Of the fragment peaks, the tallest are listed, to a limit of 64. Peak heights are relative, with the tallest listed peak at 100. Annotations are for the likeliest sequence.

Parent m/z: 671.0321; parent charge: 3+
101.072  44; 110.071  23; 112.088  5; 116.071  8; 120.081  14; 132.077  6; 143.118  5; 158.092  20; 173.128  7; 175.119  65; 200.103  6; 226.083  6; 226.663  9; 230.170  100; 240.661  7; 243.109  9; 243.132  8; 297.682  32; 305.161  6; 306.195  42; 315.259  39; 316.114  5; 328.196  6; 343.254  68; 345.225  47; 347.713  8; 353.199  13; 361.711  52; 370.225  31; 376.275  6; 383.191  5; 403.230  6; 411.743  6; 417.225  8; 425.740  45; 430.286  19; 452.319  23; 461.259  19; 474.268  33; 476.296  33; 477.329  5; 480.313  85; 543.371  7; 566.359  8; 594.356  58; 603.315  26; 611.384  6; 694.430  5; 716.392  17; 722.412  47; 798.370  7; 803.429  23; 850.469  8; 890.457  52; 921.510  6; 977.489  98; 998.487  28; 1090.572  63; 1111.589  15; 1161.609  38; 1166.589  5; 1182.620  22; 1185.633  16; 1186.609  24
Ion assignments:
imm. Q: 101.072
imm. H: 110.071
imm. R-NH3: 112.088
y1-NH3: 158.092
y1: 175.119
int. QA: 200.103
intact tag: 230.170
b2 2+: 240.661
int. NQ: 243.109
int. IE: 243.132
b3 2+: 297.682
a1: 315.259
int. EEG: 316.114
y3-NH3: 328.196
b1: 343.254
y3: 345.225
b4-NH3 2+: 353.199
b4 2+: 361.711
b5-NH3 2+: 417.225
b5 2+: 425.740
a2: 452.319
b6 2+: 461.259
y4: 474.268
b2: 480.313
a3: 566.359
b3: 594.356
y5: 603.315
y6: 716.392
b4: 722.412
y7: 803.429
b5: 850.469
y8: 890.457
b6: 921.510
y9: 977.489
y10: 1090.572
y11: 1161.609
Potential peptides:
  [+229.1629]-LHNQQALSSSIEEGLR 99%
Modifications: a TMT 6/10/11-plex tag on the N-terminus
Chemical formula: C82[13C]4H144N25[15N]O29
Calculated mass: 2010.0697 Da
Explained intensity: 77%
Cleavages seen: 14 of 15
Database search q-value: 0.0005
Taxon: Homo sapiens
Measured neutral mass: 2010.074 Da

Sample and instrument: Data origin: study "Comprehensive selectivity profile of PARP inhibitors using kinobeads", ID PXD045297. Organism: Homo sapiens. Kinobeads competition pull-down with PARP inhibitors (olaparib, talazoparib, niraparib) in a lysate mix of human cell lines and placenta, in a 9-point dose-response with TMT quantification. The aim is to find kinase off-targets of each inhibitor. Sample details: material: lysate mix of HEK293, K-562, HepG2 cells and placenta; method: kinobeads pull-down, TMT labelled. The protease here was trypsin.